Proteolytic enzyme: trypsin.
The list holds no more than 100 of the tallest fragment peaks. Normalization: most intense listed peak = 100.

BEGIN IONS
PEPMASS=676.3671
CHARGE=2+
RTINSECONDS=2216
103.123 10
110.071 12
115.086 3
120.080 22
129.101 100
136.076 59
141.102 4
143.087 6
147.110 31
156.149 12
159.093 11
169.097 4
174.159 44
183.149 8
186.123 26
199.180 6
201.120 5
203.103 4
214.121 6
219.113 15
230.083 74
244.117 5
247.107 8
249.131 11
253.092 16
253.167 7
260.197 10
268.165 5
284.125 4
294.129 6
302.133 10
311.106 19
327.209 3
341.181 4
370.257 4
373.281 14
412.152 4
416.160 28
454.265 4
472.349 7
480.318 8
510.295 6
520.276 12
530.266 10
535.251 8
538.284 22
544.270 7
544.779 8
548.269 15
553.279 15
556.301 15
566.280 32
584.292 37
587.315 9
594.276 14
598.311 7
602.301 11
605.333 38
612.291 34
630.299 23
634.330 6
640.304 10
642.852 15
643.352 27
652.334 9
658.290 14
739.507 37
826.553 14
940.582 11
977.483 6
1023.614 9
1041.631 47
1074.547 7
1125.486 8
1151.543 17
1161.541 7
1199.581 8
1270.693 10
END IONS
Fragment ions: y2 +IK 260.197, y3 +L 373.281, y4 +V 472.349, y7 +PGL 739.507, y7^2+ 370.257, y9 +NS 940.582, y10 +T 1041.631, b2 +YM[+15.9949] 311.106, b3 +T 412.152, y1-H2O 129.101, y10-H2O 1023.614, b2-CH4SO 247.107, imm Y 136.076
Leading candidate: YM[+15.9949]TNSPGLVLIK (moderate) / YM[+15.9949]TNSPGLVLLK (very low)
Observed mass: 1350.720 Da